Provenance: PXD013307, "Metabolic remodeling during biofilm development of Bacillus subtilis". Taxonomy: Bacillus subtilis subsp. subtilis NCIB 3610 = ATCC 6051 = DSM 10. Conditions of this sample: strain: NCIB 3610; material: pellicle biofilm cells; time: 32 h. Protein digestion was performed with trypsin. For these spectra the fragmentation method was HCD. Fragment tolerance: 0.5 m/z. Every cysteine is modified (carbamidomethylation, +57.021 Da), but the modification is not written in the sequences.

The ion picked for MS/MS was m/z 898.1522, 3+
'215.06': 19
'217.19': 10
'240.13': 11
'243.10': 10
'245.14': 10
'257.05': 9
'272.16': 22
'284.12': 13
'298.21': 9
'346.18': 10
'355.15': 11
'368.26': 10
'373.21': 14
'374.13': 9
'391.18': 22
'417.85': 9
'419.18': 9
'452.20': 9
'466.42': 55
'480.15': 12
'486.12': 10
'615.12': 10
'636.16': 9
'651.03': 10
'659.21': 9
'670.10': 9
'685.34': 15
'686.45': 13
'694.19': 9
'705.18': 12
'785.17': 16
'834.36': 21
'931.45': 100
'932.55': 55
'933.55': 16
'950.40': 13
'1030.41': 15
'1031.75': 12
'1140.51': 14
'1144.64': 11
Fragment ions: 480.15 (y(4)); 636.16 (y(6) +GV); 834.36 (y(8) +PT); 417.85 (y(8)++); 931.45 (y(9) +P); 466.42 (y(9)++); 1030.41 (y(10) +V); 215.06 (b(2) +TI); 272.16 (b(3) +G); 419.18 (b(4) +F); 391.18 (a(4)); 932.55 (y(9) M+1)
Best candidate: TIGFPTANVGLNNSYIVPPTGVYAVK
Chance of being right: 0.90
Runners-up: n/a
Modifications: none
Elemental formula: C125H194N30O36
Monoisotopic mass: 2691.4272 Da
Mass error: +2.8 ppm
Intensity explained: 53%
Bonds covered: 8 of 25
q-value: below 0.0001
Source protein: Bifunctional riboflavin kinase/FMN adenylyltransferase (ribC, P54575)
Neutral mass: 2691.435 Da